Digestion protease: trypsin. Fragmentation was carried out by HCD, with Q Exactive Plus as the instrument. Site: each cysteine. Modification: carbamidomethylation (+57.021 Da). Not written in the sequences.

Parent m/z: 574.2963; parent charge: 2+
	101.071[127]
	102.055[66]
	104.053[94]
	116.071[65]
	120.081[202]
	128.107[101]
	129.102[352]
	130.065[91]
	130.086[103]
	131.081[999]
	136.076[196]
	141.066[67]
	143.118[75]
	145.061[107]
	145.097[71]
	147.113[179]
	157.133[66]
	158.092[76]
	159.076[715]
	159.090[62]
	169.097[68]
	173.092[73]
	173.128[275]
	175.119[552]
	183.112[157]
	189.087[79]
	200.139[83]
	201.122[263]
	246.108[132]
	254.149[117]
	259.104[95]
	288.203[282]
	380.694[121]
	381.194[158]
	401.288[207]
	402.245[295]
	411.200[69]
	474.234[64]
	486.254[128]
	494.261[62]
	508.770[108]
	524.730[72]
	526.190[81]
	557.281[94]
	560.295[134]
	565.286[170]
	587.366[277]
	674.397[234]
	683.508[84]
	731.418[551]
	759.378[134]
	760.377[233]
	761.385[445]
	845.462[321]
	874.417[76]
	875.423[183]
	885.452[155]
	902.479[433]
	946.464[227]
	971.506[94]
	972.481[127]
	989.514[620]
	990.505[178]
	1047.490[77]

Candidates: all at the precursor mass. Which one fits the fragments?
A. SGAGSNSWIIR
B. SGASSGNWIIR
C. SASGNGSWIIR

C: SASGNGSWIIR. Count the b and y ions that match: 6 for A, 6 for B and 11 for C.

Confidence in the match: confident, 99%
Marked peaks: a2 at 131.081 | b2-H2O at 141.066 | int. SG at 145.061 | y1-NH3 at 158.092 | b2 at 159.076 | Imm-W at 159.090 | y1 at 175.119 | b3 at 246.108 | int. SGN at 259.104 | y2 at 288.203 | y3 at 401.288 | y9-H2O(2+) at 486.254 | precursor-H2O(2+) at 565.286 | y4 at 587.366 | y5 at 674.397 | y6 at 731.418 | y7 at 845.462 | y8-NH3 at 885.452 | y8 at 902.479 | y9-H2O at 971.506 | y9-NH3 at 972.481 | y9 at 989.514